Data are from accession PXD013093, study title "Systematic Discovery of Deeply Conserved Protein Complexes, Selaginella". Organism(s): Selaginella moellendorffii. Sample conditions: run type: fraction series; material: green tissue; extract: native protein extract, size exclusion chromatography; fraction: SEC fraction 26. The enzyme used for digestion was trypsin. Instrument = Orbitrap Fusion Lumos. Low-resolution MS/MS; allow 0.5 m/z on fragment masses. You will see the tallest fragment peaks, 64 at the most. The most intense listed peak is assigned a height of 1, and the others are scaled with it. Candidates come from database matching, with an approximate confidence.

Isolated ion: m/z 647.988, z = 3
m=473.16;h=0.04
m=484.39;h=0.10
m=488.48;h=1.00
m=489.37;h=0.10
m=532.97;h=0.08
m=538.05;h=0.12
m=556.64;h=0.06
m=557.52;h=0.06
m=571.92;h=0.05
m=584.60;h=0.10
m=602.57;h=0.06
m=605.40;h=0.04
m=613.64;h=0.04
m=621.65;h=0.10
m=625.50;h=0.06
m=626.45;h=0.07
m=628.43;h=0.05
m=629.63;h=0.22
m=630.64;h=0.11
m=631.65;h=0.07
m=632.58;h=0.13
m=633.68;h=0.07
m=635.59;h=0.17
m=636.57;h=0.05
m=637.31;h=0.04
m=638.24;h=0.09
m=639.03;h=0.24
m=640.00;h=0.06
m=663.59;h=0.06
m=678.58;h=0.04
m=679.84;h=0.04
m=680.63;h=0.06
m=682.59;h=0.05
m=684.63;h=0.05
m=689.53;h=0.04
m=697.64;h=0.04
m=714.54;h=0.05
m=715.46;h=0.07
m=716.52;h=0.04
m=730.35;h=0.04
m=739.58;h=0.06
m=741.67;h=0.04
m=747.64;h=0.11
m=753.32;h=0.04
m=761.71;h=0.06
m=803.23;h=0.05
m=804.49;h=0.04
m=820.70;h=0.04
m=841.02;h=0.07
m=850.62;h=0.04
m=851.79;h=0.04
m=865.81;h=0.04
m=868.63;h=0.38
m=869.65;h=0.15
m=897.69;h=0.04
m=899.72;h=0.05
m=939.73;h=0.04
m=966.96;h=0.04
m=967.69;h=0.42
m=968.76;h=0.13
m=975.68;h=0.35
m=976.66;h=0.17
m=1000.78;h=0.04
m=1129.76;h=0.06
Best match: YVEYALEVPMYFVYR [high]
PTMs: none | Calculated monoisotopic mass: 1940.9383 Da | Neutral mass: 1940.942 Da | Order taken from the database: Y1-A5, F12-R15
Fragment matches: 584.60 -> y4, 747.64 -> y5, 975.68 -> y7, 488.48 -> y7^2, 538.05 -> y8^2, 602.57 -> y9^2, 626.45 -> b5, 739.58 -> b6, 868.63 -> b7, 967.69 -> b8, 484.39 -> b8^2, 532.97 -> b9^2, 850.62 -> b7-H2O, 869.65 -> b7 isotope, 968.76 -> b8 isotope, 976.66 -> y7 isotope